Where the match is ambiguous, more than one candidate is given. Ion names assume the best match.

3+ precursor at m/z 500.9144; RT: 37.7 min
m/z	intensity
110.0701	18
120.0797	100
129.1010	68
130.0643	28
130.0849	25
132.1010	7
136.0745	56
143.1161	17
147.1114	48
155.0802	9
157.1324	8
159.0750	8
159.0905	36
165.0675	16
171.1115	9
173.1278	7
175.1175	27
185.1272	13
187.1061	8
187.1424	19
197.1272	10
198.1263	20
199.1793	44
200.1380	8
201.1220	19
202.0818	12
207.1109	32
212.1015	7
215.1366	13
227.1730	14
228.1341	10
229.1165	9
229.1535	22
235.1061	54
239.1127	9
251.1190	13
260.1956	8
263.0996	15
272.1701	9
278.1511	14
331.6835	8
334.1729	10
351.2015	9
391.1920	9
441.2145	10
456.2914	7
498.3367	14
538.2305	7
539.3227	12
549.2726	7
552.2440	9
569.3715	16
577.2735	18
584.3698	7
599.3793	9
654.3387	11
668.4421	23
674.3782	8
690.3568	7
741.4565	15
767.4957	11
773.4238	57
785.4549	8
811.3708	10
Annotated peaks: 120.0797 is imm(F) | 129.1010 is y1-H2O+ | 136.0745 is imm(Y) | 147.1114 is y1+ | 159.0905 is imm(W) | 130.0849 is y1-NH3+ | 577.2735 is b4+ | 278.1511 is y2+ | 441.2145 is y3+ | 811.3708 is y6+ | 391.1920 is b3+ | 552.2440 is y4-NH3+ | 690.3568 is b5+
First choice: KFDWLNQQYMK - confident
Mods: none
Formula: C70H101N17O18S
Mass error: -1.2 ppm
Matched intensity: 35%
Backbone bonds with an ion: 6 of 10
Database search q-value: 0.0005
Precursor neutral mass: 1499.721 Da
Residues the ladder does not order: K1-D3, N6-Q8

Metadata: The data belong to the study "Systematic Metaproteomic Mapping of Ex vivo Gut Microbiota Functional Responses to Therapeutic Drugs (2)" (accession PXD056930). The sample: organism: human gut metagenome; material: feces (ex vivo cultured gut microbiota). Proteins were digested with trypsin. Spectra from Orbitrap Exploris 480, fragmentation method HCD.